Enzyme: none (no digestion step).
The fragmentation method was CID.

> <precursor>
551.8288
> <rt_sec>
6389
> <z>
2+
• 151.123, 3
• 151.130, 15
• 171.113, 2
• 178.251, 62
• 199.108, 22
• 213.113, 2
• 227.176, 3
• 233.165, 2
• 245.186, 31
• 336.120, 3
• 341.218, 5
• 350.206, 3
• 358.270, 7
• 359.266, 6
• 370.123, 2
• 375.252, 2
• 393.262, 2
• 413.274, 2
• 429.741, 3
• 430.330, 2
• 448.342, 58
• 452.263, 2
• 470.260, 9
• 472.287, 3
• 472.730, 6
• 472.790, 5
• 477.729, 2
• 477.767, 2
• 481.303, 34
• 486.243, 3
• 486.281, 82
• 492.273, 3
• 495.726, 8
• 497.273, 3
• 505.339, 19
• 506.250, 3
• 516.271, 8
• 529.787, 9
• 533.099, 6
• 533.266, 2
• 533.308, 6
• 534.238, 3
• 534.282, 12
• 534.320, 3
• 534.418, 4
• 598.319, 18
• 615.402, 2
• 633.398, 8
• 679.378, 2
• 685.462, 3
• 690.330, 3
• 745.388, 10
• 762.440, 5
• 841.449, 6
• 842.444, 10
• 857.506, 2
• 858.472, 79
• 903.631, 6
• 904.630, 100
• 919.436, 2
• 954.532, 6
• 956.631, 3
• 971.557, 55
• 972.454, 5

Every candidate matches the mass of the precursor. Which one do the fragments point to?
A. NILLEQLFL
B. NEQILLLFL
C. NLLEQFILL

Selected: C, NLLEQFILL. In terms of matched b and y ions, the counts are 3 for A, 3 for B and 11 for C.

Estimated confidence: 0.99
Peak labels: 227.18 [y2-H2O] | 245.19 [y2] | 341.22 [b3] | 358.27 [y3] | 470.26 [b4] | 505.34 [y4] | 598.32 [b5] | 633.40 [y5] | 745.39 [b6] | 762.44 [y6] | 841.45 [b7-NH3] | 857.51 [y7-H2O] | 858.47 [b7] | 954.53 [b8-NH3] | 971.56 [b8]